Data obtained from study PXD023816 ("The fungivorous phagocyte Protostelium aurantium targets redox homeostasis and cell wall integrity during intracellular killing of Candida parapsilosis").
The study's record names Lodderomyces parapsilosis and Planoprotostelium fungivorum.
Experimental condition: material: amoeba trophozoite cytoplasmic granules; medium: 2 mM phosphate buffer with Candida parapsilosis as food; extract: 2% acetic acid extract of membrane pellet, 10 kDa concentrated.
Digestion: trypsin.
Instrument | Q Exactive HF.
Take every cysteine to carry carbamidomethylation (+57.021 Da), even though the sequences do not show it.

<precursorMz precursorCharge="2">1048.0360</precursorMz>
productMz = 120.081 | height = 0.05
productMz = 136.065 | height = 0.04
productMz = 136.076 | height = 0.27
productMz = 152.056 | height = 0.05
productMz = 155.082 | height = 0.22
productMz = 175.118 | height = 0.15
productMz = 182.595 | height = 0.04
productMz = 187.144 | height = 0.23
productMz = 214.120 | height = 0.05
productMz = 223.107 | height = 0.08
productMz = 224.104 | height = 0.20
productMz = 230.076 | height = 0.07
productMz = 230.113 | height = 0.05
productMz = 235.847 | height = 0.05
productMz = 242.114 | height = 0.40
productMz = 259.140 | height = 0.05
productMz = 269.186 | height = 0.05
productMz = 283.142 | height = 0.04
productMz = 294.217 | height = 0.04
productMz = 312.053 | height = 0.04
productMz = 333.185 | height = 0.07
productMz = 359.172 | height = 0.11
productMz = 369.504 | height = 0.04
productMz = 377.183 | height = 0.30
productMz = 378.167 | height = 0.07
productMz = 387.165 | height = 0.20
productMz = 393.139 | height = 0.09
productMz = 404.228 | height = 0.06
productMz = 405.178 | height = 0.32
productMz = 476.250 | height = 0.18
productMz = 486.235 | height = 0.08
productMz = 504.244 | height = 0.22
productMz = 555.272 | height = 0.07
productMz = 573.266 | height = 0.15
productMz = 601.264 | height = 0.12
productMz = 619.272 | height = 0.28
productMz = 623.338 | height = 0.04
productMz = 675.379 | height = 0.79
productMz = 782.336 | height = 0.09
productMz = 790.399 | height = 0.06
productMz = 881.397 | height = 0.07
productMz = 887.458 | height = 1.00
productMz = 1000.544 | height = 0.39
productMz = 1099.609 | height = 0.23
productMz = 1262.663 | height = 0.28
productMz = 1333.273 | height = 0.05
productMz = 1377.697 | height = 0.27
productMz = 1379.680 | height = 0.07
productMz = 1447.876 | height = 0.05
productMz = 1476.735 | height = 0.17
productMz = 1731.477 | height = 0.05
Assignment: TLPGSYVDYVIPDTGLAGTR
Confidence: almost certain
Also possible: nothing close
Molecular formula: C94H147N23O31
Protein match: Endo-1,3-beta-glucanase Eng1 (PROFUN_05384, A0A2P6NQK5)
Protein positions: 346-365
Neutral mass: 2094.057 Da
Ion assignments: [(136.076, "immonium Y"), (155.082, "int. PG"), (175.118, "y(1)+"), (187.144, "a(2)+"), (224.104, "int. PGS-H2O"), (230.113, "int. AGT"), (242.114, "int. PGS"), (259.140, "y(2)-NH3+"), (333.185, "y(3)+"), (378.167, "int. YVD"), (404.228, "y(4)+"), (405.178, "int. PGSY"), (504.244, "int. PGSYV"), (619.272, "int. PGSYVD"), (623.338, "y(12)-NH3++"), (675.379, "y(7)+"), (790.399, "y(8)+"), (887.458, "y(9)+"), (1000.544, "y(10)+"), (1099.609, "y(11)+"), (1262.663, "y(12)+"), (1377.697, "y(13)+")]